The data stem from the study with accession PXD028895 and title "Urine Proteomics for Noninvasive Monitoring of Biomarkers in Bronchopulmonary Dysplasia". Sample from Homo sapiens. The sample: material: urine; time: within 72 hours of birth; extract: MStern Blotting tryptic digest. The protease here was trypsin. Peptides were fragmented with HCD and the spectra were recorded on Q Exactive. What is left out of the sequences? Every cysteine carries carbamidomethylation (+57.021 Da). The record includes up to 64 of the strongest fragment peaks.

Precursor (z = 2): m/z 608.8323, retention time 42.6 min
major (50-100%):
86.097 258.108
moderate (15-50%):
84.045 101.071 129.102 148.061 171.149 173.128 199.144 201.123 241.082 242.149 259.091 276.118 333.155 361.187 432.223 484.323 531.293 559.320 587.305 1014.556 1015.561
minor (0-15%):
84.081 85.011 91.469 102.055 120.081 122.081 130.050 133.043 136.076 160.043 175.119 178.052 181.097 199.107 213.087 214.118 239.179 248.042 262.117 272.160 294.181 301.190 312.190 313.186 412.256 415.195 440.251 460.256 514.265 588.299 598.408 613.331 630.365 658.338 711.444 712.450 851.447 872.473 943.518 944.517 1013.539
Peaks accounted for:
* 148.06 = y1
* 276.12 = y2
* 587.31 = y5
* 658.34 = y6
* 199.14 = b2
* 412.26 = b4
* 559.32 = b5
* 630.37 = b6
* 130.05 = y1-H2O
* 258.11 = y2-H2O
* 259.09 = y2-NH3
* 613.33 = b6-NH3
* 171.15 = a2
* 181.10 = int(PT-H2O)
* 199.11 = int(PT)
* 214.12 = int(VN)
* 242.15 = int(IQ)
* 262.12 = int(NF)
* 294.18 = int(PTI-H2O)
* 312.19 = int(PTI)
* 313.19 = int(VVN)
* 333.16 = int(NFA)
* 361.19 = int(VNF)
* 432.22 = int(VNFA)
* 440.25 = int(PTIQ)
* 460.26 = int(VVNF)
* 84.05 = imm(E-H2O)
* 86.10 = imm(L/I)
* 101.07 = imm(Q)
* 102.06 = imm(E)
* 120.08 = imm(F)
Peptide call: VVVNFAPTIQE (almost certain)
Modified residues: none
Elemental formula: C56H89N13O17
Theoretical neutral mass: 1215.6499 Da
Mass error: +0.1 ppm
Backbone bonds with an ion: 6 of 10
Measured neutral mass: 1215.650 Da
Termini: one end was not made by the enzyme
Residues the ladder does not order: V3-N4, P7-I9